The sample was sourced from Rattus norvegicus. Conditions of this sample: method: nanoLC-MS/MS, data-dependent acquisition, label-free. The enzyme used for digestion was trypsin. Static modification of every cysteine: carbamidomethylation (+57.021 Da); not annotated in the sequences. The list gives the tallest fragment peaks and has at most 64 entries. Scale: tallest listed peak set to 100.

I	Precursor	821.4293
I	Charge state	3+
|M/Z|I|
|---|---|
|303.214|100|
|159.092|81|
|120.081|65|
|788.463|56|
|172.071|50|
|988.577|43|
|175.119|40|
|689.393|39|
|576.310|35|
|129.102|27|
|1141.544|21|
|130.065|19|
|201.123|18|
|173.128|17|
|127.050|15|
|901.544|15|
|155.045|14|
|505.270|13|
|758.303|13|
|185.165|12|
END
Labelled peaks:
* 175.119 = y1 +R
* 303.214 = y2 +K
* 505.270 = y4 +SD
* 576.310 = y5 +A
* 689.393 = y6 +L
* 788.463 = y7 +V
* 901.544 = y8 +I
* 988.577 = y9 +S
* 172.071 = b2 +GN
* 1141.544 = b11
* 155.045 = b2-NH3
* 173.128 = int. SI-CO
* 201.123 = int. SI
* 120.081 = immonium F
* 159.092 = immonium W
Best match: GNLDVDKLNGDWFSIVLASDKR
Reliability: 0.90
Could also be: none
Formula: C109H172N30O35
Matched intensity: 88%
Bond coverage: 10 of 21
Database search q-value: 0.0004
Protein: RCG31930 (Mup4, A0A8I6A4R9)
Position in protein: 27-48
Species: Rattus norvegicus
Observed mass: 2461.266 Da
Residues whose order the peaks leave open: G1-N2, L3-D11, W12-F13, S19-D20